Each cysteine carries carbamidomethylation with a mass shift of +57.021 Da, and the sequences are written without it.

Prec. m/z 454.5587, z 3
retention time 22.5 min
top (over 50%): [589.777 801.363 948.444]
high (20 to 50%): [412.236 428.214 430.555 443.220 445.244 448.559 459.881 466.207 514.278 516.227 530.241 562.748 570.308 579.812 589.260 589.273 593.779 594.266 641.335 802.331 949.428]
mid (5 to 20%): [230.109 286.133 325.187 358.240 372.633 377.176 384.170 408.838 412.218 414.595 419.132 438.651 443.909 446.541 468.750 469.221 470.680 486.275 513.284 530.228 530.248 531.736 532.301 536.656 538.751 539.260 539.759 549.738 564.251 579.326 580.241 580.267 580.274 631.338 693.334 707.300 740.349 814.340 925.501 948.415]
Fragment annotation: {"412.24": "y3", "448.56": "parent-H2O+++", "466.21": "y7-NH3++", "513.28": "y4", "530.24": "y8-NH3++", "538.75": "y8++", "580.27": "y9-H2O++", "589.27": "y9++", "589.78": "y9++ isotope", "641.34": "y5", "801.36": "y6", "948.44": "y7"}
Candidates:
1) ALTQFCQTHQK, very strong
Mods: only the fixed ones | Elemental formula: C58H92N18O18S | Calculated mass: 1360.6558 Da | Share of listed intensity explained: 32% | Bonds covered: 7 of 10 | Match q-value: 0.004 | From protein: Histidinol-phosphate aminotransferase (NEF87_004361, A0ABY6HZS0)

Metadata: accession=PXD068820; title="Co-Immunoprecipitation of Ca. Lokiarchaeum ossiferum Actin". Species sampled: Candidatus Lokiarchaeum ossiferum. Experimental condition: material: formaldehyde-crosslinked cell lysate; treatment: IgG beads (control); extract: immunoprecipitation, on-bead digest. The protein sample was treated with trypsin for digestion. The spectra were recorded on timsTOF HT.